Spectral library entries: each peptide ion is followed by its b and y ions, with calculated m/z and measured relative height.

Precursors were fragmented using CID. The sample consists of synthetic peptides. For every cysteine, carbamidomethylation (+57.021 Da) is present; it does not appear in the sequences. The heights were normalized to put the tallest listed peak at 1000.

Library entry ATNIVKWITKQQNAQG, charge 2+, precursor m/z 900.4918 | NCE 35
287.14[37] b3
389.18[37] y4
400.22[259] b4
463.78[74] b8²⁺
494.26[25] y9²⁺
499.29[444] b5
514.30[37] b9²⁺
517.24[111] y5
627.38[136] b6
642.38[37] b11²⁺
645.30[148] y6
651.35[136] y11²⁺
700.89[111] y12²⁺
706.41[148] b12²⁺
757.43[37] y13²⁺
763.43[444] b13²⁺
773.39[395] y7
798.95[519] b14²⁺
813.46[457] b7
814.45[457] y14²⁺
862.98[1000] b15²⁺
864.97[148] y15²⁺
874.44[889] y8
926.55[679] b8
987.52[432] y9
1027.59[309] b9
1155.69[296] b10
1173.60[556] y10
1283.75[136] b11
1301.70[432] y11
1400.76[148] y12
1411.81[185] b12
1596.89[25] b14

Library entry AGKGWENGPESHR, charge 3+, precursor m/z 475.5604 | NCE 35
175.12[97] y1
257.16[65] b3
312.18[65] y2
313.16[807] y5²⁺
314.18[97] b4
315.16[65] b6²⁺
341.67[516] y6²⁺
372.18[65] b7²⁺
399.21[516] y3
400.69[161] b8²⁺
449.21[129] b9²⁺
463.21[1000] y8²⁺
500.26[97] b5
513.74[65] b10²⁺
528.25[161] y4
556.25[65] y9²⁺
557.25[97] b11²⁺
584.76[548] y10²⁺
625.31[387] y5
629.30[194] b6
648.81[226] y11²⁺
677.32[97] y12²⁺
682.33[161] y6
743.35[129] b7
796.37[65] y7
800.37[129] b8

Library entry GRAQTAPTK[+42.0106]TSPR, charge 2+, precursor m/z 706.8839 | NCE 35
214.13[30] b2
272.17[60] y2
285.17[30] b3
341.69[40] b7²⁺
359.20[60] y3
413.23[40] b4
414.73[40] y7²⁺
460.25[70] y4
477.26[20] b9²⁺
500.77[20] y9²⁺
514.27[40] b5
527.79[10] b10²⁺
564.80[20] y10²⁺
571.30[10] b11²⁺
585.31[240] b6
619.83[20] b12²⁺
630.36[70] y5
678.37[30] y12²⁺
682.36[40] b7
731.40[40] y6
783.41[50] b8
828.46[1000] y7
899.49[360] y8
953.52[140] b9
1000.54[320] y9
1054.56[130] b10
1128.60[90] y10
1141.60[270] b11
1199.64[300] y11
1238.65[40] b12

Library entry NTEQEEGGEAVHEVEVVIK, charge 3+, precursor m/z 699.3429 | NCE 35
216.10[60] b2
345.14[30] b3
359.27[10] y3
458.33[50] y4
473.20[40] b4
476.78[90] y8²⁺
526.31[40] y9²⁺
561.83[70] y10²⁺
587.38[30] y5
602.24[60] b5
626.35[40] y11²⁺
641.27[20] b12²⁺
654.86[70] y12²⁺
683.37[250] y13²⁺
686.44[30] y6
731.28[20] b6
747.89[340] y14²⁺
788.31[10] b7
812.41[520] y15²⁺
815.49[30] y7
845.33[10] b8
869.38[30] b16²⁺
876.44[730] y16²⁺
918.92[20] b17²⁺
940.97[1000] y17²⁺
952.55[50] y8
974.37[20] b9
975.46[20] b18²⁺
991.49[10] y18²⁺
1122.65[10] y10
1251.69[10] y11

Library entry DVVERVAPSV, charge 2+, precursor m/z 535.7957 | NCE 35
205.12[30] y2
215.10[30] b2
302.17[680] y3
314.17[20] b3
373.21[70] y4
385.21[20] b7²⁺
428.75[90] y8²⁺
433.74[50] b8²⁺
443.21[10] b4
472.28[40] y5
477.26[300] b9²⁺
478.28[200] y9²⁺
599.31[30] b5
628.38[30] y6
698.38[100] b6
757.42[40] y7
769.42[1000] b7
856.49[70] y8
953.51[30] b9

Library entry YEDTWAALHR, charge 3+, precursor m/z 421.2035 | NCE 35
175.12[50] y1
213.13[20] y3²⁺
248.65[50] y4²⁺
284.17[60] y5²⁺
293.11[250] b2
312.18[100] y2
377.21[80] y6²⁺
408.14[50] b3
425.26[40] y3
427.74[20] y7²⁺
485.25[1000] y8²⁺
496.30[190] y4
509.19[30] b4
544.25[10] b9²⁺
549.77[360] y9²⁺
567.34[100] y5
695.27[30] b5
753.42[10] y6
766.30[40] b6
837.34[30] b7

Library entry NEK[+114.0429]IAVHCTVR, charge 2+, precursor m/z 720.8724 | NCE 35
244.09[20] b2
274.19[20] y2
336.67[10] y5²⁺
375.24[60] y3
386.20[10] y6²⁺
421.72[10] y7²⁺
453.74[20] b7²⁺
478.26[20] y8²⁺
486.23[240] b3
533.76[10] b8²⁺
535.27[260] y4
584.28[140] b9²⁺
599.31[830] b4
633.82[120] b10²⁺
663.85[460] y10²⁺
670.35[110] b5
672.32[730] y5
769.42[170] b6
771.39[340] y6
842.43[1000] y7
906.48[160] b7
955.51[470] y8
1066.51[50] b8
1167.56[30] b9
1197.65[50] y9
1266.63[60] b10

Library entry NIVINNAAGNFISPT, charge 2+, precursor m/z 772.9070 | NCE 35
217.12[85] y2
228.13[51] b2
304.15[474] y3
327.20[271] b3
417.23[68] y4
440.29[220] b4
554.33[152] b5
564.30[305] y5
668.37[322] b6
678.35[339] y6
735.37[813] y7
739.41[492] b7
806.40[525] y8
810.45[288] b8
867.47[85] b9
877.44[237] y9
981.51[322] b10
991.48[254] y10
1105.53[508] y11
1128.58[136] b11
1218.61[322] y12
1241.66[1000] b12
1317.68[51] y13
1328.70[915] b13
1425.75[34] b14